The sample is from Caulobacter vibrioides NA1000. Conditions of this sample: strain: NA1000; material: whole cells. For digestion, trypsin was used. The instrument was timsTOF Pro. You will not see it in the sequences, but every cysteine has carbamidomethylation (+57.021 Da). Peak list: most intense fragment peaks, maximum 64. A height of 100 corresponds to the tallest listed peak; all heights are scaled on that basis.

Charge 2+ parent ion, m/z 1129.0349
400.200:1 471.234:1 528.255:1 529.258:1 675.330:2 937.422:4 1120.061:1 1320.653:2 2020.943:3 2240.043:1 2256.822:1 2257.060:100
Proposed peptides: {"VHYAGFFDPGFGTEEAAAVGSK": "90%"}
Elemental formula: C104H145N25O32
Error: +2.9 ppm
Explained intensity: 96%
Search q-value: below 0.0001
From protein: 2'-deoxycytidine 5'-triphosphate deaminase (CCNA_02320, A0A0H3C8S3)
Position in protein: 262-283
Species: Caulobacter vibrioides
Neutral mass: 2256.055 Da
Fragment matches: 1320.653 (y14+), 2020.943 (y20+), 400.200 (b3+), 471.234 (b4+), 528.255 (b5+), 675.330 (b6+), 937.422 (b8+), 2257.060 (p+)